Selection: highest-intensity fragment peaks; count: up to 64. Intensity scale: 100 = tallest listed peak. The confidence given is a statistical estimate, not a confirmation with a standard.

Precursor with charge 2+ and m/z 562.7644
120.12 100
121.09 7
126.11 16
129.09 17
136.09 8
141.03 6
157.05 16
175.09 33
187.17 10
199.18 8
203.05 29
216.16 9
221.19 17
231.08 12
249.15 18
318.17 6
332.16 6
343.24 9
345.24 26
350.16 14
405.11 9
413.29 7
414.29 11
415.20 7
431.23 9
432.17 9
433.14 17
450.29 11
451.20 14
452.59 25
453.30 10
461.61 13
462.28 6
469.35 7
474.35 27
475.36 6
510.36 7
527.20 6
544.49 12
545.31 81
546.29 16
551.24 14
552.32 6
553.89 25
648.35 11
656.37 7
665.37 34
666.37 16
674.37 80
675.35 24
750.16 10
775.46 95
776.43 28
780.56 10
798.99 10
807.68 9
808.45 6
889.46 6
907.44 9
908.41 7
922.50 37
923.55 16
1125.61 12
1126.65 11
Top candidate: SDFTEAEGIR (99%)
Modified residues: none; Chemical formula: C47H73N13O19; Error: -0.3 ppm; Matched intensity: 61%; Bond coverage: 6 of 9; Organism: Ruminiclostridium cellulolyticum; Observed mass: 1123.514 Da; Order taken from the database: S1-D2, G8-R10
Fragment assignments: 120.12 F immonium; 775.46 y7; 545.31 y5; 674.37 y6; 922.50 y8; 175.09 a2 or y1; 203.05 b2; 776.43 y7 M+1; 474.35 y4; 345.24 y3; 553.89 prec-H2O^2; 675.35 y6 M+1; 433.14 b4-H2O; 546.29 y5 M+1; 923.55 y8 M+1; 157.05 y1-H2O; 451.20 b4; 350.16 b3; 656.37 y6-H2O; 510.36 y9-H2O^2; 475.36 y4 M+1; 527.20 y5-H2O; 332.16 b3-H2O

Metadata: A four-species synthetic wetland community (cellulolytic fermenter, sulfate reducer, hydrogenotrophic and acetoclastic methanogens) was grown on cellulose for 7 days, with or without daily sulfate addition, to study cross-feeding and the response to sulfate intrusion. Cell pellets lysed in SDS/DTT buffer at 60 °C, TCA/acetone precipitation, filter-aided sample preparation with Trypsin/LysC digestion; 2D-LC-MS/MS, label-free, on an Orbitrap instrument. Recorded for this sample: organism: Ruminiclostridium cellulolyticum + Desulfovibrio vulgaris + Methanospirillum hungatei + Methanosaeta concilii; strain: H10 + Hildenborough + JF-1 + GP6; material: cells (quad-culture cell pellet); medium: modified VM medium with 10 g/L cellulose. The proteins underwent trypsin digestion. Instrument used: LTQ Orbitrap Elite. Fragmentation used: HCD. Fragment masses are of low resolution, good to about 0.5 m/z.